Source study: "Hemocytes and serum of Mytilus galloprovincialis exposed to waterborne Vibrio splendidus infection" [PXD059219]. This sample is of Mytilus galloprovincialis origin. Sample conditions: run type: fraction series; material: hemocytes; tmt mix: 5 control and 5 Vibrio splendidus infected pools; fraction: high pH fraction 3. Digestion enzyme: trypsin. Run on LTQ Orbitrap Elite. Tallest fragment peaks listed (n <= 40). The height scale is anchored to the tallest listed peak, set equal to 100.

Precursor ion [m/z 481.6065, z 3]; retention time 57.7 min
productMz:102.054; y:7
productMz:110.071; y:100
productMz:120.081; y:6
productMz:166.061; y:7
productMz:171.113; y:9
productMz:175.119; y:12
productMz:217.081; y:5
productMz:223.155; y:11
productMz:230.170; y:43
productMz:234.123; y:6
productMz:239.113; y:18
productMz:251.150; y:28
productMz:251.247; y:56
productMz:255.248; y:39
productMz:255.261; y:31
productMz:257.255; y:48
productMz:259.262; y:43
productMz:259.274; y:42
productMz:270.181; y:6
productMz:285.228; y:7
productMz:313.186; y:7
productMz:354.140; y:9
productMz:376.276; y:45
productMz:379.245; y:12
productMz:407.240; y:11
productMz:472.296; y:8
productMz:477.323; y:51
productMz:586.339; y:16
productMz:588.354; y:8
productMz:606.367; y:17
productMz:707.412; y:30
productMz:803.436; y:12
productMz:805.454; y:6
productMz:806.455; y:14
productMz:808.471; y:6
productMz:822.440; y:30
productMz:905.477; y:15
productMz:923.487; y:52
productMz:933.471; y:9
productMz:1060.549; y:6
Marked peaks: 376.276 y1; 477.323 y2; 606.367 y3; 707.412 y4; 822.440 y5; 923.487 y6; 1060.549 y7; 171.113 b2; 270.181 b3; 588.354 y3-H2O; 905.477 y6-H2O; 217.081 internal TD; 223.155 internal LH-CO; 239.113 internal HT; 251.150 internal LH; 354.140 internal HTD; 407.240 internal GVLH; 102.054 E immonium; 110.071 H immonium; 230.170 whole tag
Proposed peptide: IGVLHTDTETK[+229.1629]
Assignment confidence: 99%
Formula: C60[13C]4H108N15[15N]O21 | Calculated monoisotopic mass: 1441.7979 Da | Precursor error: -0.2 ppm | Share of listed intensity explained: 56% | Cleavages seen: 9 of 10 | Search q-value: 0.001 | Observed mass: 1441.798 Da | Residues whose order the peaks leave open: I1-G2